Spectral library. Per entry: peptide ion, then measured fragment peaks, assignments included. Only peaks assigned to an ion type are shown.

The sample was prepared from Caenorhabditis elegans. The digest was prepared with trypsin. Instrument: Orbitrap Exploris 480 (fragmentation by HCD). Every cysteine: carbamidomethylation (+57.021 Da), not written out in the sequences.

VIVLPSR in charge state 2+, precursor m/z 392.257
158.0912	16	y1-NH3
175.1177	117	y1
185.1639	722	a2
213.1587	345	b2
236.6468	11	y4²⁺
245.1241	18	y2-NH3
312.2260	46	b3
326.2430	24	internal IVL
341.1902	13	y3-H2O
342.1739	103	y3-NH3
359.2015	317	y3
472.2851	215	y4
553.3430	15	y5-H2O
571.3531	999	y5
684.4352	87	y6
Certainty: near certain

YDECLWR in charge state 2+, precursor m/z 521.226
133.0420	26	Imm-C(cam)
136.0750	999	Imm-Y
158.0923	29	y1-NH3
175.1181	311	y1
251.1012	163	a2
279.0963	144	b2
344.1701	40	y2-NH3
361.1955	121	y2
474.2781	116	y3
634.3093	215	y4
745.3402	76	y5-H2O
763.3519	442	y5
860.3625	36	y6-H2O
878.3792	474	y6
Certainty: near certain